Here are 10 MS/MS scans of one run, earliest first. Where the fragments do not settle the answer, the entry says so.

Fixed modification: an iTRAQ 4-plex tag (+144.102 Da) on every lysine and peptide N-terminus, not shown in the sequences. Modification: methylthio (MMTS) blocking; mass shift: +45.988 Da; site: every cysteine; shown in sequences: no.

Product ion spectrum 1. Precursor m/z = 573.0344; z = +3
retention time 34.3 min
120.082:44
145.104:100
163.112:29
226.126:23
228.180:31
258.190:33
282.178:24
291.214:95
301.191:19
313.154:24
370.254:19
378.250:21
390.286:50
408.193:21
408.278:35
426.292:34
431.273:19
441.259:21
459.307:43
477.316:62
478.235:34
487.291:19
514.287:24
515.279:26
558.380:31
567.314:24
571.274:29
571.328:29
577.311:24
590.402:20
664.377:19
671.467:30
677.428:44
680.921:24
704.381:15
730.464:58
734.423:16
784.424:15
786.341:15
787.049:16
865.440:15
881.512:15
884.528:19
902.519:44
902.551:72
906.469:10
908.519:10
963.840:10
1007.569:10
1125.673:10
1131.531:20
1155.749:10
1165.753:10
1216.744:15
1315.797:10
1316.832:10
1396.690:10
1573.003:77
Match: LVSVKPQSISVK (near certain)
Modified residues: only the fixed ones
Backbone bonds with an ion: 8 of 11
Precursor neutral mass: 1716.081 Da
Order taken from the database: S3-K5, P6-Q7
Annotated peaks: 258.190 b1+; 291.214 y1+; 390.286 y2+; 408.278 b5++; 459.307 y3-H2O+; 477.316 y3+; 590.402 y4+; 677.428 y5+; 680.921 y10++; 730.464 y11++; 884.528 y7-H2O+; 902.551 y7+

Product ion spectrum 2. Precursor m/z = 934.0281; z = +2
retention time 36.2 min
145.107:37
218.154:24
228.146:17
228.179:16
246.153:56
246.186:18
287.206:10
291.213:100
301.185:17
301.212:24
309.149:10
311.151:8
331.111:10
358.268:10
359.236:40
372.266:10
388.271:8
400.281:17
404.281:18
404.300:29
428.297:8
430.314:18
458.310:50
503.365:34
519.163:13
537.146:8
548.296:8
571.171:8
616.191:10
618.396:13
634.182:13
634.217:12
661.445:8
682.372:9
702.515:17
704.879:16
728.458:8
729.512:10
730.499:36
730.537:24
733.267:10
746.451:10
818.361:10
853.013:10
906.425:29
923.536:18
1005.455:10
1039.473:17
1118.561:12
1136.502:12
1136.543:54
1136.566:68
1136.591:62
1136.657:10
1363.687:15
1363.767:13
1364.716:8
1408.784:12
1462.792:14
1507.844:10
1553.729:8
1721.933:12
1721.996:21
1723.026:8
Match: no reliable match
Precursor neutral mass: 1866.042 Da

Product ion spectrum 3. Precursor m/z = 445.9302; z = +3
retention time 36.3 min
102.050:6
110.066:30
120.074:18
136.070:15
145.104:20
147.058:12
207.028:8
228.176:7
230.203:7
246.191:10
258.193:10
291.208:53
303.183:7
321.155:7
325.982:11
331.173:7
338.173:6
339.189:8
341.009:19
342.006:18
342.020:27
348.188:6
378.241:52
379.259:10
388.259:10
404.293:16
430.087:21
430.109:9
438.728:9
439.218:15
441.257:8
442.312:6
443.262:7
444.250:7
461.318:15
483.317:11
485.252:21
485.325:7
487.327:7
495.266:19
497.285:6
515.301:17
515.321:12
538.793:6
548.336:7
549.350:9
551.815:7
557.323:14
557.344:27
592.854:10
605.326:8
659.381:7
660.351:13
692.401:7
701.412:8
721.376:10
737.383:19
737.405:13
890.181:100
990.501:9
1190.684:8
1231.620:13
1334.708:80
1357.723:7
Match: ILADSLGGSSK (toss-up)
Precursor neutral mass: 1334.769 Da
Annotated peaks: 258.193 b1+; 378.241 y2+; 438.728 y8-H2O++; 439.218 y8-NH3++; 442.312 b3+; 557.344 b4+; 692.401 y6+

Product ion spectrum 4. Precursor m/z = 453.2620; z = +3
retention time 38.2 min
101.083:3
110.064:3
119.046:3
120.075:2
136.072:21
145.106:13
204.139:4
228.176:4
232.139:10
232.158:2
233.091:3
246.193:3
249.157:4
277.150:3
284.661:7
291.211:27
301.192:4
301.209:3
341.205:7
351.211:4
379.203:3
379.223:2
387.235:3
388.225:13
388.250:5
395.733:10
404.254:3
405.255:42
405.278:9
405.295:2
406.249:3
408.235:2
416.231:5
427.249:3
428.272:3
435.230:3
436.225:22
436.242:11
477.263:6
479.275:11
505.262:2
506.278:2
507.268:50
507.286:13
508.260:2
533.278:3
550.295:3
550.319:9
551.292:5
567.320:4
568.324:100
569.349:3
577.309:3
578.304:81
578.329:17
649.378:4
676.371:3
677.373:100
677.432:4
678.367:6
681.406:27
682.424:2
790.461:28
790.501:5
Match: SFGAAVIYNK (near certain)
Modified residues: only the fixed ones
Backbone bonds with an ion: 9 of 9
Precursor neutral mass: 1356.764 Da
Order taken from the database: none
Annotated peaks: 232.139 b1+; 284.661 y3++; 291.211 y1+; 341.205 y4++; 351.211 a2+; 379.203 b2+; 388.225 y2-NH3+; 405.255 y2+; 408.235 a3+; 436.225 b3+; 479.275 a4+; 507.268 b4+; 551.292 y3-NH3+; 568.324 y3+; 578.304 b5+; 649.378 a6+; 677.373 b6+; 681.406 y4+; 790.461 b7+

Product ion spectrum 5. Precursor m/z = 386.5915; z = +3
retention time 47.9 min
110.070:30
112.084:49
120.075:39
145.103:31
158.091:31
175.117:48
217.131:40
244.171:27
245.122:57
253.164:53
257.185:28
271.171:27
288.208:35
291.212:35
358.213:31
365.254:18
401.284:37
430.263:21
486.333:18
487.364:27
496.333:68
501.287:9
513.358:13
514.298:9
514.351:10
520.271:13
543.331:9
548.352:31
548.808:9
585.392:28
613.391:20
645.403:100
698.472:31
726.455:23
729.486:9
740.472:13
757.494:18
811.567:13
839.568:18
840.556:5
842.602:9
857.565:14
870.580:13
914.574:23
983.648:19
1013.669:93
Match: VLRPFLLR (very likely) or VIRPFILR (long shot) or VIRPFLLR (long shot)
Mass alone cannot separate the I and L versions.
Modified residues: only the fixed ones
Backbone bonds with an ion: 6 of 7
Precursor neutral mass: 1156.753 Da
Order taken from the database: L2-R3
Annotated peaks, taking the likeliest candidate: 158.091 y1-NH3+; 175.117 y1+; 257.185 b3++; 271.171 y2-NH3+; 288.208 y2+; 358.213 PFL internal; 401.284 y3+; 496.333 b3-NH3+; 513.358 b3+; 548.352 y4+; 645.403 y5+; 729.486 a5+; 740.472 b5-NH3+; 757.494 b5+; 870.580 b6+; 914.574 y7+; 983.648 b7+

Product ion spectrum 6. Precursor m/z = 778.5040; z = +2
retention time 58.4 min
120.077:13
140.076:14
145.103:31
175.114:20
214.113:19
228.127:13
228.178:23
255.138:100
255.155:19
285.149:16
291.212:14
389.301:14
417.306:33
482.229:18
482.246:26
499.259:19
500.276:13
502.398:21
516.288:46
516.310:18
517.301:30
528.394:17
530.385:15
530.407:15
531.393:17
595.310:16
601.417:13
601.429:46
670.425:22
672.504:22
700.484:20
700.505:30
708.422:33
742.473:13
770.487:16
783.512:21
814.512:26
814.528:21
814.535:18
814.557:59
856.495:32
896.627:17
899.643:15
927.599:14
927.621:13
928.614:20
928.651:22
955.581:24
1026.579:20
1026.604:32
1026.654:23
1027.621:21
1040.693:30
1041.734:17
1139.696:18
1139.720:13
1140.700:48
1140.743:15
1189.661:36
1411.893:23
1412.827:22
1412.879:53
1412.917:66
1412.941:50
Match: KLAVNLIPFPR (near certain)
Modified residues: only the fixed ones
Backbone bonds with an ion: 7 of 10
Precursor neutral mass: 1554.993 Da
Order taken from the database: P8-R11
Annotated peaks: 417.306 b1+; 499.259 y4-NH3+; 502.398 a2+; 516.288 y4+; 530.385 b2+; 601.429 b3+; 672.504 a4+; 700.505 b4+; 742.473 y6+; 814.535 b5+; 856.495 y7+; 927.621 b6+; 955.581 y8+; 1026.604 y9+; 1040.693 b7+; 1139.696 y10+

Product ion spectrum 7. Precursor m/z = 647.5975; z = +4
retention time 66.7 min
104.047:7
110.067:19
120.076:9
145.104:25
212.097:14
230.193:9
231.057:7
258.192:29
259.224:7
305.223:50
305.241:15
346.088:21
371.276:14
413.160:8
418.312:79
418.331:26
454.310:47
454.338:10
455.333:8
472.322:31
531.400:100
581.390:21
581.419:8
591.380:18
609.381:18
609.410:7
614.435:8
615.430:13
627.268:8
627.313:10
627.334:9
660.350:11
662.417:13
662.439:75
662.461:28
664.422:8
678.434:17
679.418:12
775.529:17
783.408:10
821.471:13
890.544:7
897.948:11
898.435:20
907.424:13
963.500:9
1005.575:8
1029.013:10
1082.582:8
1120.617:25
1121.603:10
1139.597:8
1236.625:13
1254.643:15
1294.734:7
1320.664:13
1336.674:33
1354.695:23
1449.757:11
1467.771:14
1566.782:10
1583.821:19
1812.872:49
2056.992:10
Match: IITHPNFNGNTLDNDIM[Oxidation]LIK (very likely)
Modified residues: oxidation on M17
Backbone bonds with an ion: 7 of 19
Taxon: Sus scrofa
Precursor neutral mass: 2586.361 Da
Order taken from the database: P5-G9, N10-L12, D13-I16, M17-K20
Annotated peaks: 230.193 a1+; 258.192 b1+; 371.276 b2+; 454.310 b3-H2O+; 472.322 b3+; 581.390 a4+; 609.381 b4+; 664.422 y4+; 1121.603 y8+; 1336.674 b11-NH3+; 1449.757 y11+

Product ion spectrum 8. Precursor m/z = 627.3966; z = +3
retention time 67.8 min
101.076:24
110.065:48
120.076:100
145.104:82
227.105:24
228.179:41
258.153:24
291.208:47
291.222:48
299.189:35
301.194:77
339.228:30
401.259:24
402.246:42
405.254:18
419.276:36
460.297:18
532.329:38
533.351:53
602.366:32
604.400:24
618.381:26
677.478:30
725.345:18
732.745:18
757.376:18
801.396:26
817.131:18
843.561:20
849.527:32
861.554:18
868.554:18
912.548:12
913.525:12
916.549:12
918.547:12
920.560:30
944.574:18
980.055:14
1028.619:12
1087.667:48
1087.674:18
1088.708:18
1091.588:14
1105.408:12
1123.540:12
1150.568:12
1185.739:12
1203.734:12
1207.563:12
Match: FLKPSVAGFLLQK (near certain)
Modified residues: only the fixed ones
Backbone bonds with an ion: 7 of 12
Precursor neutral mass: 1879.168 Da
Order taken from the database: F1-L2, P4-S5, G8-F9, Q12-K13
Annotated peaks: 339.228 b3++; 402.246 y2-NH3+; 405.254 b2+; 419.276 y2+; 602.366 y10++; 618.381 b9++; 849.527 y6+; 861.554 b5+; 920.560 y7+; 1203.734 y10+

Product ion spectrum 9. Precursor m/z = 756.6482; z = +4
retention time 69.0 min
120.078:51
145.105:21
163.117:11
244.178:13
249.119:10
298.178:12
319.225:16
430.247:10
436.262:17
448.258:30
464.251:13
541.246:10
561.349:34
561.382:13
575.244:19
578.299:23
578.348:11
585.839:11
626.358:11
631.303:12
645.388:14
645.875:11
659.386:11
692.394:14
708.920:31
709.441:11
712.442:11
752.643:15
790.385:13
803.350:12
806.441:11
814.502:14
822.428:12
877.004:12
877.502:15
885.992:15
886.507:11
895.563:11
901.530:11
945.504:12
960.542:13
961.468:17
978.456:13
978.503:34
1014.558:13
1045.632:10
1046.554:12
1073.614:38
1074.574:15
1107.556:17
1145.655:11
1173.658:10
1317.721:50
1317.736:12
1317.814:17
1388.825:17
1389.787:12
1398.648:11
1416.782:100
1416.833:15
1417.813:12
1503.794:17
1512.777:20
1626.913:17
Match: unknown
Precursor neutral mass: 3022.564 Da

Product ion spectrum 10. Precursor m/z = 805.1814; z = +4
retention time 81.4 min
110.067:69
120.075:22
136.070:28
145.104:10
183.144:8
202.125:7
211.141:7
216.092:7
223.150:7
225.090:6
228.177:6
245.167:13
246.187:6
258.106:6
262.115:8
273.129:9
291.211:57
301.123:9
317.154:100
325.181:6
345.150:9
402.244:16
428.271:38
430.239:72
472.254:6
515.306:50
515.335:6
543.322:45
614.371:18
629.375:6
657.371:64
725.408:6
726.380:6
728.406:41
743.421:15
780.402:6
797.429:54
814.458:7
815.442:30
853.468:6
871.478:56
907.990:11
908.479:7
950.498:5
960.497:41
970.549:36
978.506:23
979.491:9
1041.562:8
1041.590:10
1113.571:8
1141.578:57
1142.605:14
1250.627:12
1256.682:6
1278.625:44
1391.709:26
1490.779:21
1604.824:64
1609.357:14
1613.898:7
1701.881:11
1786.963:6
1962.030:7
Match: GDLLNASYYHIVNPLFNTAVGAEVSHK (near certain)
Modified residues: only the fixed ones
Backbone bonds with an ion: 24 of 26
Precursor neutral mass: 3216.696 Da
Order taken from the database: G1-D2, N17-T18
Annotated peaks: 291.211 y1+; 317.154 b2+; 402.244 a3+; 428.271 y2+; 430.239 b3+; 472.254 NPLF internal; 515.306 y3+; 515.335 a4+; 543.322 b4+; 614.371 y4+; 629.375 a5+; 657.371 b5+; 725.408 y5-H2O+; 728.406 b6+; 743.421 y5+; 797.429 b7-H2O+; 814.458 y6+; 815.442 b7+; 853.468 y7-H2O+; 871.478 y7+; 907.990 b15++; 960.497 b8-H2O+; 970.549 y8+; 978.506 b8+; 1041.590 y9+; 1113.571 a9+; 1141.578 b9+; 1250.627 a10+; 1256.682 y11+; 1278.625 b10+; 1391.709 b11+; 1490.779 b12+; 1604.824 b13+; 1609.357 parent++; 1613.898 y14+; 1701.881 b14+; 1962.030 b16+

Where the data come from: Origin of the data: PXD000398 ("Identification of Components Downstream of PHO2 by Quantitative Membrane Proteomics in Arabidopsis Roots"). The sample material stems from Arabidopsis thaliana. The study searched for proteins downstream of the ubiquitin-conjugating enzyme PHO2 in Arabidopsis roots. It used iTRAQ-labelled quantitative membrane proteomics, comparing wild type and the pho2 mutant under two phosphate growth conditions, with SCX-fractionated replicate sets. Sample conditions: material: root; fraction: SCX fraction 48. Proteolysis was carried out with trypsin. Analysis was carried out on TripleTOF 5600.